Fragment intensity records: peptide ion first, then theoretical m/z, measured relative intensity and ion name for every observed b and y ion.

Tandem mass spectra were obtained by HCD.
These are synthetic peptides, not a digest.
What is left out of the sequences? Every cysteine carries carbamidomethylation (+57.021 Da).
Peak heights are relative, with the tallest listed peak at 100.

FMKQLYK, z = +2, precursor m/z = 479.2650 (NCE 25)
147.11 ... 28 y1
279.12 ... 17 b2
310.18 ... 15 y2
340.21 ... 16 y5++
405.73 ... 28 y6++
423.26 ... 6 y3
535.27 ... 2 b4
551.32 ... 20 y4
648.35 ... 16 b5
679.41 ... 100 y5
810.45 ... 32 y6
811.42 ... 24 b6

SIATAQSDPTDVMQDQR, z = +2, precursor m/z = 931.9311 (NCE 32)
175.12 ... 5 y1
201.12 ... 20 b2
272.16 ... 11 b3
303.18 ... 35 y2
373.21 ... 7 b4
418.20 ... 5 y3
444.25 ... 4 b5
545.25 ... 2 y9++
546.26 ... 9 y4
572.30 ... 2 b6
659.34 ... 1 b7
677.30 ... 19 y5
774.36 ... 1 b8
776.37 ... 19 y6
891.40 ... 7 y7
992.45 ... 5 y8
1089.50 ... 100 y9
1204.53 ... 17 y10
1291.56 ... 33 y11
1419.62 ... 12 y12
1490.65 ... 10 y13
1591.70 ... 4 y14
1662.74 ... 2 y15

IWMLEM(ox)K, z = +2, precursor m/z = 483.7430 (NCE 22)
147.11 ... 1 y1
294.15 ... 4 y2
300.17 ... 52 b2
334.16 ... 1 y5++
423.19 ... 4 y3
427.20 ... 9 y6++
431.21 ... 6 b3
536.27 ... 16 y4
544.30 ... 1 b4
667.32 ... 100 y5
673.34 ... 1 b5
820.37 ... 1 b6
853.39 ... 27 y6

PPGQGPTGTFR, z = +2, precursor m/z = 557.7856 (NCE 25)
175.12 ... 5 y1
195.11 ... 3 b2
252.13 ... 2 b3
322.19 ... 1 y2
380.19 ... 7 b4
432.22 ... 2 y8++
437.21 ... 2 b5
460.73 ... 2 y9++
480.26 ... 2 y4
509.26 ... 100 y10++
635.31 ... 1 b7
678.36 ... 6 y6
692.34 ... 1 b8
735.38 ... 11 y7
793.38 ... 2 b9
863.44 ... 2 y8
920.46 ... 8 y9
1017.51 ... 9 y10